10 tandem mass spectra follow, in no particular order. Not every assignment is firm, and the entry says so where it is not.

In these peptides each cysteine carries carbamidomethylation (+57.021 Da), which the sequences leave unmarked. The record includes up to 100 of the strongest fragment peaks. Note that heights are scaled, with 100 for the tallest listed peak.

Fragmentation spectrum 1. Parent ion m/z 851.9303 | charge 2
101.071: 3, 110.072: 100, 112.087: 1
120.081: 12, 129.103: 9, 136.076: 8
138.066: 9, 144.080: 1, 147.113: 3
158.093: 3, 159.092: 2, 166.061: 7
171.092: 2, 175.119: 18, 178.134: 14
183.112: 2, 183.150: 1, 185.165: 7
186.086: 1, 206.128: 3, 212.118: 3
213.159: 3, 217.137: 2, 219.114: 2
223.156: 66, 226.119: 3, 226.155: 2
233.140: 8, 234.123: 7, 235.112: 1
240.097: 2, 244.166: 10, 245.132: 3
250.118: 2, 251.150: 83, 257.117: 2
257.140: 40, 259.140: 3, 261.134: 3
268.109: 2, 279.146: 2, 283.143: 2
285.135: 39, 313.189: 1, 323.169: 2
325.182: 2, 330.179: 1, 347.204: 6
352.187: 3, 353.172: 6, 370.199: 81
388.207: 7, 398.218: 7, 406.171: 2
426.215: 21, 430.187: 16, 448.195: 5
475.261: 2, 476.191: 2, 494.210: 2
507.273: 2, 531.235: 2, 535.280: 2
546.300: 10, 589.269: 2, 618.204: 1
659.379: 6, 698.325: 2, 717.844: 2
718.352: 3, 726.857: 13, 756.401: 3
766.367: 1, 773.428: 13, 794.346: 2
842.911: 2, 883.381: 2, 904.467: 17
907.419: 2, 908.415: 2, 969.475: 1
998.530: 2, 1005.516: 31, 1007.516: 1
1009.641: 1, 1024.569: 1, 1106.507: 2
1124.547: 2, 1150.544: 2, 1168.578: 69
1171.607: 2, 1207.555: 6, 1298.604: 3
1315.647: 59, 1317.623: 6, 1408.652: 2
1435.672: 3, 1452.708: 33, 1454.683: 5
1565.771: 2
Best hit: HLHFYTMNLAQATR
Posterior probability: 99%
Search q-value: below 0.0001
Protein match: Methylenetetrahydrofolate reductase 1 (NCU07690, Q7S830)
Neutral mass: 1701.846 Da
Matched peaks: y1 = 175.119, y3 = 347.204, y4 = 475.261, y5 = 546.300, y6 = 659.379, y7 = 773.428, y8 = 904.467, y9 = 1005.516, y10 = 1168.578, y11 = 1315.647, y12 = 1452.708, y12++ = 726.857, b2 = 251.150, b3 = 388.207, b4 = 535.280, y1-NH3 = 158.093, y2-NH3 = 259.140, y3-NH3 = 330.179, y7-NH3 = 756.401, y12-NH3 = 1435.672, b2-H2O = 233.140, b3-H2O = 370.199, a2 = 223.156, int HF-CO = 257.140, int HF = 285.135, int LAQ = 313.189, int LHF = 398.218, int HFY = 448.195, Q immonium = 101.071, H immonium = 110.072, R-NH3 immonium = 112.087, F immonium = 120.081, Y immonium = 136.076

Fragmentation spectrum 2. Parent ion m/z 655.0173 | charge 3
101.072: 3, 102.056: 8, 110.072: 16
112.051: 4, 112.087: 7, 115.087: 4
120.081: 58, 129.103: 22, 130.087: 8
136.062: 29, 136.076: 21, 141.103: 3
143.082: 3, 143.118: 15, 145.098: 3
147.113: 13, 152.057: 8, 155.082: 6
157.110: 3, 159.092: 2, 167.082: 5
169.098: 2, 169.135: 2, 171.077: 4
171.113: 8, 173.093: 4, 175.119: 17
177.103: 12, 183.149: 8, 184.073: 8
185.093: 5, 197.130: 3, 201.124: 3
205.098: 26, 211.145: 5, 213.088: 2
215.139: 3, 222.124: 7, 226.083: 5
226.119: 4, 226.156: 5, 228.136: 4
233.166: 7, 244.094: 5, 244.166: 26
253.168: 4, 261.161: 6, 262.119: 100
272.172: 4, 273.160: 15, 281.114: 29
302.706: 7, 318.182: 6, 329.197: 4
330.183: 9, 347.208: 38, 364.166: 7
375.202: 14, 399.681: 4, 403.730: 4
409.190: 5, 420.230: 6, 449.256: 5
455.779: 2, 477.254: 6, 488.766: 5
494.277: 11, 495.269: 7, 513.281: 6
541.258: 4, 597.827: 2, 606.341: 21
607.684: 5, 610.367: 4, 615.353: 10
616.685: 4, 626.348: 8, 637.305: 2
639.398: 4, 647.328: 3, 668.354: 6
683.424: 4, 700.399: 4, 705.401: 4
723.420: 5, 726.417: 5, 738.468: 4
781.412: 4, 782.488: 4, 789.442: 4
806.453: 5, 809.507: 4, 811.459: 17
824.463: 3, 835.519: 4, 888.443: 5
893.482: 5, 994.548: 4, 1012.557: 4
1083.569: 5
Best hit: ENIRPLTSTAVIRTS(+79.97)PK
Posterior probability: 85%
Other candidates: ENIRPLTSTAVIRT(+79.97)SPK 10%
The site of the modification is ambiguous.
Protein match: Spc7 kinetochore protein domain-containing protein (NCU03103, Q7SFZ1)
Neutral mass: 1962.030 Da
Matched peaks, taking the likeliest candidate: y1 = 147.113, y2 = 244.166, y6 = 781.412, b2 = 244.094, b4 = 513.281, b6 = 723.420, b7 = 824.463, b9 = 1012.557, b10 = 1083.569, b13++ = 726.417, y1-H2O = 129.103, y1-NH3 = 130.087, y2-H2O = 226.156, y6-H3PO4 = 683.424, y7-H3PO4 = 782.488, y12-H2O++ = 668.354, b2-H2O = 226.083, b4-H2O = 495.269, b6-H2O = 705.401, b7-H2O = 806.453, b7-H2O++ = 403.730, b8-H2O = 893.482, b9-H2O = 994.548, b15-H3PO4++ = 811.459, a1 = 102.056, R-NH3 immonium = 112.087

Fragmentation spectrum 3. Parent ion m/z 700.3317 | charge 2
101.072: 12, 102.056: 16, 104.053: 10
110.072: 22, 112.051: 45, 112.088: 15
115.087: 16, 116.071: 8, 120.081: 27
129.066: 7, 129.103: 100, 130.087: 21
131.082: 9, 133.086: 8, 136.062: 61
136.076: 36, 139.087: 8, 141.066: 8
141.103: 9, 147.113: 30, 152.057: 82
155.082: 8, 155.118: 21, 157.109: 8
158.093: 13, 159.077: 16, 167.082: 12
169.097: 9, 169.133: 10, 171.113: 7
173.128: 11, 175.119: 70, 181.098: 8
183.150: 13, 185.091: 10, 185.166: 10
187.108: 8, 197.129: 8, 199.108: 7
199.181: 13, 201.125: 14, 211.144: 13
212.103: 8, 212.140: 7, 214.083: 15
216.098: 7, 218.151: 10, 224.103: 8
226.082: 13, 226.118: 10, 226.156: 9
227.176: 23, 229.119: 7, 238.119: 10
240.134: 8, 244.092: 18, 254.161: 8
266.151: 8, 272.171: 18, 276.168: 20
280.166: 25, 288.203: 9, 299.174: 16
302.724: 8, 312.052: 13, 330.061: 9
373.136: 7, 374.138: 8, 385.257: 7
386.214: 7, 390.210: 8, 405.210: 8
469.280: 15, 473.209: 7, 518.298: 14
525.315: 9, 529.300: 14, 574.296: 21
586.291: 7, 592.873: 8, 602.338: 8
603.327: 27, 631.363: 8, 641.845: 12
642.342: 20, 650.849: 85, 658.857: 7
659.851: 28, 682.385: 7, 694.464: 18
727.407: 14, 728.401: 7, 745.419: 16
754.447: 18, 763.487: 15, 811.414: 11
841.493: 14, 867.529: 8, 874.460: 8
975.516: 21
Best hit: SGS(+79.97)ITENIIETR
Posterior probability: 70%
Other candidates: S(+79.97)GSITENIIETR 15%
The site of the modification is ambiguous.
Protein match: DUF21 and CBS domain-containing protein (NCU04814, Q7S6M1)
Neutral mass: 1398.649 Da
Matched peaks, taking the likeliest candidate: y1 = 175.119, y2 = 276.168, y3 = 405.210, y4 = 518.298, y6 = 745.419, y7 = 874.460, y8 = 975.516, y1-H2O = 157.109, y1-NH3 = 158.093, y6-H2O = 727.407, y6-NH3 = 728.401, b3-H3PO4 = 214.083, E immonium = 102.056, R-NH3 immonium = 112.088

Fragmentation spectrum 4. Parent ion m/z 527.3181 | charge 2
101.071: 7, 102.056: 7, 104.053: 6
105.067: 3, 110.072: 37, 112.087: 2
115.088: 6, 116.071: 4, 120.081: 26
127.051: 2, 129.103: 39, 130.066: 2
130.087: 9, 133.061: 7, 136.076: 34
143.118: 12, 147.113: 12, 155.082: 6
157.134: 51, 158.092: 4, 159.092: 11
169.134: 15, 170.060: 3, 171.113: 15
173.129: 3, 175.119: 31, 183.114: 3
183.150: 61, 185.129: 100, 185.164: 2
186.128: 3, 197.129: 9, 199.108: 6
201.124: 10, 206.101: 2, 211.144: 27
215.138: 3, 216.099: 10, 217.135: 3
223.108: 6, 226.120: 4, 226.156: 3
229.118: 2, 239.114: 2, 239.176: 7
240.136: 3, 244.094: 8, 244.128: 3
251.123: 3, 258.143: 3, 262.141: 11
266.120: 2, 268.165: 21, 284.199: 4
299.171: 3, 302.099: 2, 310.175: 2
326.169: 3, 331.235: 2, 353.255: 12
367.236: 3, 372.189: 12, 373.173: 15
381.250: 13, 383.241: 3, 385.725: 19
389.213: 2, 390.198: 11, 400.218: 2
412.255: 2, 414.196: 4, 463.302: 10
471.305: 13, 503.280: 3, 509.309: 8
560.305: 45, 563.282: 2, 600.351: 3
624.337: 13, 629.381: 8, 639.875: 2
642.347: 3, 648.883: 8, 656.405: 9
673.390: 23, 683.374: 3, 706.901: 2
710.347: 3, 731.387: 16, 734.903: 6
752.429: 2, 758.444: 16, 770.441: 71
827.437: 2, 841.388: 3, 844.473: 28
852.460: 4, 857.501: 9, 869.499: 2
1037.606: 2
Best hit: LAVPLGLQDK
Posterior probability: 99%
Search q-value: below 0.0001
Protein match: Importin beta-2 subunit (NCU03690, Q1K804)
Neutral mass: 1052.622 Da
Matched peaks: y1 = 147.113, y2 = 262.141, y3 = 390.198, y4 = 503.280, y5 = 560.305, y6 = 673.390, y7 = 770.441, y7++ = 385.725, b2 = 185.129, b3 = 284.199, b4 = 381.250, y1-H2O = 129.103, y1-NH3 = 130.087, y2-H2O = 244.128, y3-H2O = 372.189, y3-NH3 = 373.173, y7-H2O = 752.429, a2 = 157.134, a4 = 353.255, int AVP = 268.165, int GLQ = 299.171, int VPLG = 367.236, int LGLQ = 412.255, int GLQD = 414.196, int PLGLQ = 509.309, int PLGLQD = 624.337, Q immonium = 101.071

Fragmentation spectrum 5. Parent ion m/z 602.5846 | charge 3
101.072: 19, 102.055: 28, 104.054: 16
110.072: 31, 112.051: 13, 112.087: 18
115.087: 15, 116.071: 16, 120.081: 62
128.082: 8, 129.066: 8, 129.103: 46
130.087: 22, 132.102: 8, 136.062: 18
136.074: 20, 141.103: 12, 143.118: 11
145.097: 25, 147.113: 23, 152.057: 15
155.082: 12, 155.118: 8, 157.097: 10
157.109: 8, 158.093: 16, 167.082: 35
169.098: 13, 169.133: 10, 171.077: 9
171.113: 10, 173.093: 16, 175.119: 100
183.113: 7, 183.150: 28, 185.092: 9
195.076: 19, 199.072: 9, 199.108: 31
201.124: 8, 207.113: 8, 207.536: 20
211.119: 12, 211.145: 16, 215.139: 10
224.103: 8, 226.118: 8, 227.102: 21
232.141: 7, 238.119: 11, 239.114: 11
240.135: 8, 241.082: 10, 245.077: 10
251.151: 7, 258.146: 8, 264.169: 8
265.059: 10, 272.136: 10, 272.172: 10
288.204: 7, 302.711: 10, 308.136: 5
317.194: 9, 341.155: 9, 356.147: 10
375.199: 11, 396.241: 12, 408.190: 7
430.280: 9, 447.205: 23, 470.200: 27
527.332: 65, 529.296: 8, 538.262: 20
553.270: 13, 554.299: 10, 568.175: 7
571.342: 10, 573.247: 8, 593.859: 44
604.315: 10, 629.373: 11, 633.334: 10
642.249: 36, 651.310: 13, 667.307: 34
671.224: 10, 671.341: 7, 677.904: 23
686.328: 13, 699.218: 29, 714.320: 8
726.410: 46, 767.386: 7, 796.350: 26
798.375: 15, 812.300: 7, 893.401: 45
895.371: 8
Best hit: RDS(+79.97)EMLTPEEYAER
Posterior probability: 99%
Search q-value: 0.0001
Protein match: VPS9 domain-containing protein (NCU06435, U9W2R8)
Neutral mass: 1804.732 Da
Matched peaks: y1 = 175.119, y3 = 375.199, y4 = 538.262, y5 = 667.307, y6 = 796.350, y7 = 893.401, y7++ = 447.205, b2 = 272.136, b4 = 568.175, b5 = 699.218, b6 = 812.300, y1-H2O = 157.109, y1-NH3 = 158.093, b3-H3PO4 = 341.155, b4-H3PO4 = 470.200, b6-H3PO4 = 714.320, b7-H3PO4++ = 408.190, a5 = 671.224, int PEE = 356.147, E immonium = 102.055, M immonium = 104.054, R-NH3 immonium = 112.087, Y immonium = 136.074

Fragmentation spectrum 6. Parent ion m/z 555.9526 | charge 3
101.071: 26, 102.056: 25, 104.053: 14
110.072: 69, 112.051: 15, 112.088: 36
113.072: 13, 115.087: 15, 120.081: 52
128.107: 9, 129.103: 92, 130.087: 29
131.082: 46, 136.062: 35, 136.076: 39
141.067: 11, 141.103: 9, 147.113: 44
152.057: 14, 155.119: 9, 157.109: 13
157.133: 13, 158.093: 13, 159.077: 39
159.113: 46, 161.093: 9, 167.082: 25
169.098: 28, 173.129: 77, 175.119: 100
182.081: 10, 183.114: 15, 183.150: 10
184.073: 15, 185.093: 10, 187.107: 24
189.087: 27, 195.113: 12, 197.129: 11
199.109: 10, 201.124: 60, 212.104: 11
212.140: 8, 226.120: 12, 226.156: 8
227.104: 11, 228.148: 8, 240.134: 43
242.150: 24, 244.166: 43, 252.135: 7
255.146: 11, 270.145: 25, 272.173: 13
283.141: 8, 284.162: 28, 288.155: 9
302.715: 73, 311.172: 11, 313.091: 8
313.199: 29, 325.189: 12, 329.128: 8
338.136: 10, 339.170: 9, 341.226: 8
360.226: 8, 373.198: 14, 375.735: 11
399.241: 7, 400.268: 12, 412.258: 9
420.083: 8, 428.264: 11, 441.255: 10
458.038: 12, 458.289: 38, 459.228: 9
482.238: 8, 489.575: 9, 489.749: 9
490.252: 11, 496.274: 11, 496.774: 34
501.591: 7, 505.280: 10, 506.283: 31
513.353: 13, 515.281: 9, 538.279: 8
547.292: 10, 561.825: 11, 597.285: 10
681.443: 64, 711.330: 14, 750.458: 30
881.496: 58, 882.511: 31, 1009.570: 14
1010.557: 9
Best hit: ASVTSIQMS(+79.97)PALRPK
Posterior probability: 99%
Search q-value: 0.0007
Protein match: Phosphorus acquisition-controlling protein (nuc-1, P20824)
Neutral mass: 1664.836 Da
Matched peaks: y1 = 147.113, y2 = 244.166, y3 = 400.268, y4 = 513.353, y6 = 681.443, y6++ = 341.226, b2 = 159.077, y1-H2O = 129.103, y1-NH3 = 130.087, y2-H2O = 226.156, y7-H3PO4 = 750.458, y7-H3PO4++ = 375.735, y8-H3PO4++ = 441.255, y9-H3PO4 = 1009.570, y10-H3PO4++ = 561.825, b2-H2O = 141.067, b3-H2O = 240.134, a2 = 131.082, int SVT-H2O = 270.145, int SVT = 288.155, Q immonium = 101.071, M immonium = 104.053, R-NH3 immonium = 112.088

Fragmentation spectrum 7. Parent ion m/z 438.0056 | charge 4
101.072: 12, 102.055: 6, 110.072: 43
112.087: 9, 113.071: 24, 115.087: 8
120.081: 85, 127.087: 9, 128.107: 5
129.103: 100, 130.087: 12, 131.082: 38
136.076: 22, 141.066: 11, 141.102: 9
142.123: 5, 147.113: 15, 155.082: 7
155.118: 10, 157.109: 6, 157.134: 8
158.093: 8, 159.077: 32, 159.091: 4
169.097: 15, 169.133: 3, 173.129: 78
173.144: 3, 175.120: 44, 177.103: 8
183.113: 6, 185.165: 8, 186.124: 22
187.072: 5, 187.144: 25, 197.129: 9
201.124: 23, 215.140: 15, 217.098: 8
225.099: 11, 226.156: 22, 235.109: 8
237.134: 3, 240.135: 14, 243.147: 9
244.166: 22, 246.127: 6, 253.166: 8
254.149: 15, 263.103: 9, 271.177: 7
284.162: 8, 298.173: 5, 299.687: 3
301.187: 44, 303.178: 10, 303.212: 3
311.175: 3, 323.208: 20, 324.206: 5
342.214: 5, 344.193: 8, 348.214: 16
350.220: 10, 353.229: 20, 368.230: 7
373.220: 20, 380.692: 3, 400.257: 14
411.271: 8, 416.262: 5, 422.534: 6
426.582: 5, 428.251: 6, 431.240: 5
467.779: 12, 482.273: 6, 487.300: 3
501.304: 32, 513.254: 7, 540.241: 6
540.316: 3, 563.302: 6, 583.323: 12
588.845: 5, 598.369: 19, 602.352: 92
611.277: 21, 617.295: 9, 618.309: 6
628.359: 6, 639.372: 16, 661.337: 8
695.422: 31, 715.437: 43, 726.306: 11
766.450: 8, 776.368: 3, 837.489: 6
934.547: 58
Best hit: ASITVTGGKPAAPPKPTR
Posterior probability: 99%
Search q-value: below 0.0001
Protein match: non-specific serine/threonine protein kinase (stk-38, Q7SBC1)
Neutral mass: 1747.993 Da
Matched peaks: y1 = 175.120, y3 = 373.220, y5 = 598.369, y5++ = 299.687, y6 = 695.422, y6++ = 348.214, y7 = 766.450, y8 = 837.489, y9 = 934.547, y9++ = 467.779, y12++ = 588.845, y13++ = 639.372, y13+++ = 426.582, b2 = 159.077, y1-H2O = 157.109, y1-NH3 = 158.093, b2-H2O = 141.066, b3-H2O = 254.149, a2 = 131.082, a3 = 244.166, int PAA = 240.135, int GGK = 243.147, int PPK = 323.208, int TGGK = 344.193, int KPAA = 368.230, R-NH3 immonium = 112.087

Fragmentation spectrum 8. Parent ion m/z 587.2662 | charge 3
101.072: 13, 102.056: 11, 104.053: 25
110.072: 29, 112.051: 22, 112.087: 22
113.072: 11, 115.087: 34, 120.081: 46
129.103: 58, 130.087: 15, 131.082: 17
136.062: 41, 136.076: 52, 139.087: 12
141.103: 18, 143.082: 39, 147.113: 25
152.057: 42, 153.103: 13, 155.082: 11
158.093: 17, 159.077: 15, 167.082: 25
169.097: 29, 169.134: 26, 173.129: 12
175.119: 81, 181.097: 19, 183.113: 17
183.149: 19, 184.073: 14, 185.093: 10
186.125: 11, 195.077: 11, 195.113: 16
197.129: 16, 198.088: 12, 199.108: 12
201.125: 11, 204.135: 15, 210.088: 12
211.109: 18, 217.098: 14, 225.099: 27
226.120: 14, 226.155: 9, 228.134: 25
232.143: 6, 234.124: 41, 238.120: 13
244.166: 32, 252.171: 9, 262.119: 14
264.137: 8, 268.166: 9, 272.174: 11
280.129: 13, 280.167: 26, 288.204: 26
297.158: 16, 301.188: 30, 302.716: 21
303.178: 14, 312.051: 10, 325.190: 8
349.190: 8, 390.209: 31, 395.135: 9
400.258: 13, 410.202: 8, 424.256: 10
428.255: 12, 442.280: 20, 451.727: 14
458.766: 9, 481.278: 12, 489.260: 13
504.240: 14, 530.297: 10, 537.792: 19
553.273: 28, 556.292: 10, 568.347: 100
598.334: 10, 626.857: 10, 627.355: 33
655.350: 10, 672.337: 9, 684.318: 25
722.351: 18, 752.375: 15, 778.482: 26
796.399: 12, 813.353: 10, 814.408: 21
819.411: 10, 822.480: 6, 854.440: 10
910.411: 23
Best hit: GTS(+79.97)ATRVPPEMYGSAR
Posterior probability: 75%
Other candidates: GTSAT(+79.97)RVPPEMYGSAR 20%
The site of the modification is ambiguous.
Protein match: J domain-containing protein (NCU04145, Q1K7L2)
Neutral mass: 1758.777 Da
Matched peaks, taking the likeliest candidate: y1 = 175.119, y4 = 390.209, y5 = 553.273, y6 = 684.318, y7 = 813.353, y8 = 910.411, y9++ = 504.240, b2 = 159.077, y1-NH3 = 158.093, y14-H3PO4++ = 752.375, b6-H3PO4 = 556.292, b7-H3PO4 = 655.350, a2 = 131.082, E immonium = 102.056, M immonium = 104.053, R-NH3 immonium = 112.087, Y immonium = 136.076

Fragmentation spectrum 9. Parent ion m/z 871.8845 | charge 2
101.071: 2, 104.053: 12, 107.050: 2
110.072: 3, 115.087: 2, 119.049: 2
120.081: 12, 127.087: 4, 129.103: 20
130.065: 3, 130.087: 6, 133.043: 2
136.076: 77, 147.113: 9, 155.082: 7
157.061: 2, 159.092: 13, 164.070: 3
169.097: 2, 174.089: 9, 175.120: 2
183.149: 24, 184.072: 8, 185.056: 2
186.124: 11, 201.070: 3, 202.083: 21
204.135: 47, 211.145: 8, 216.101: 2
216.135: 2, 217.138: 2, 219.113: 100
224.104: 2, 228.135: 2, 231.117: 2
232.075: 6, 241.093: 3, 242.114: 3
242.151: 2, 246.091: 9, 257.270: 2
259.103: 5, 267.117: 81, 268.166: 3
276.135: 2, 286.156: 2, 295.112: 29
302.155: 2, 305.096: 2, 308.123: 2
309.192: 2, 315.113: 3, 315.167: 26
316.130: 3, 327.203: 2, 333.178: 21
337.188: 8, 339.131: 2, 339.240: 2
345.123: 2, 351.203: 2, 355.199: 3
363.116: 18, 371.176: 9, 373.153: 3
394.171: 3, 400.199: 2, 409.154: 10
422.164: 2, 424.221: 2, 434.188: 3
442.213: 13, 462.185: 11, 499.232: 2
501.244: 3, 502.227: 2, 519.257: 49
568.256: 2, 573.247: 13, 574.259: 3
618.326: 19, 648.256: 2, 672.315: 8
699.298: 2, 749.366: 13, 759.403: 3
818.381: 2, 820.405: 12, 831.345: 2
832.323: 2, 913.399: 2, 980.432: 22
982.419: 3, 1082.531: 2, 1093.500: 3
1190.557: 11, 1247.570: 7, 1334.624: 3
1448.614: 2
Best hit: YMNSGPICAMVWEGK
Posterior probability: 99%
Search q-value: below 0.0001
Protein match: Nucleoside diphosphate kinase (ndk-1, Q9UUY8)
Neutral mass: 1741.754 Da
Matched peaks: y1 = 147.113, y2 = 204.135, y3 = 333.178, y4 = 519.257, y5 = 618.326, y6 = 749.366, y7 = 820.405, y8 = 980.432, y10 = 1190.557, y12 = 1334.624, b2 = 295.112, b3 = 409.154, y1-H2O = 129.103, y1-NH3 = 130.087, y2-H2O = 186.124, y3-H2O = 315.167, y4-H2O = 501.244, y4-NH3 = 502.227, a2 = 267.117, int GP-CO = 127.087, int GP = 155.082, int NS-CO = 174.089, int PI-CO = 183.149, int NS-H2O = 184.072, int NS = 202.083, int PI = 211.145, int SGP-H2O = 224.104, int MV = 231.117, int CA = 232.075, int NSG-H2O = 241.093, int SGP = 242.114, int MN = 246.091, int NSG = 259.103, int GPI = 268.166, int VW = 286.156, int AMV = 302.155, int WE = 316.130, int SGPI = 355.199, int CAM = 363.116, int PIC = 371.176, int WEG = 373.153, int PICA = 442.213, int CAMV = 462.185, M immonium = 104.053, C(cam) immonium = 133.043, Y immonium = 136.076, W immonium = 159.092

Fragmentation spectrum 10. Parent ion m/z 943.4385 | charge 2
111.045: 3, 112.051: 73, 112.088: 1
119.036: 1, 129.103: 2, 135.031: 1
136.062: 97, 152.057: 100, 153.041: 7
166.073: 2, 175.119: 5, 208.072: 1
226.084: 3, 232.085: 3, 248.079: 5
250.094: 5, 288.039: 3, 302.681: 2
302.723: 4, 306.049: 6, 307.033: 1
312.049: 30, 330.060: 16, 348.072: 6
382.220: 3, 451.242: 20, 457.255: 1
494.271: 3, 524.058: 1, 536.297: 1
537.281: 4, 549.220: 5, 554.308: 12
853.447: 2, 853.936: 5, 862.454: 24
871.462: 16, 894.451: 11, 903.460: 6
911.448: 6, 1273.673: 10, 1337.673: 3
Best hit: AGPRS(+79.97)PPQM(+15.99)NSIPPGQR
Posterior probability: 90%
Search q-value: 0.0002
Protein match: Transcriptional activator HAP2 (NCU03033, Q7SGY4)
Neutral mass: 1884.862 Da
Matched peaks: y1 = 175.119, y4 = 457.255, y5 = 554.308, y12 = 1337.673, b4 = 382.220, b5 = 549.220, y5-NH3 = 537.281, y12-CH4SO = 1273.673, b5-H3PO4 = 451.242, precursor-H3PO4++ = 894.451, precursor-CH4SO++ = 911.448, R-NH3 immonium = 112.088

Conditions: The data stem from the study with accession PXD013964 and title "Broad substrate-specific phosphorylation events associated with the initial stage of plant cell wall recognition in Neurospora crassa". The biological material was derived from Neurospora crassa. The protein sample was treated with trypsin for digestion. Analysis was carried out on Q Exactive.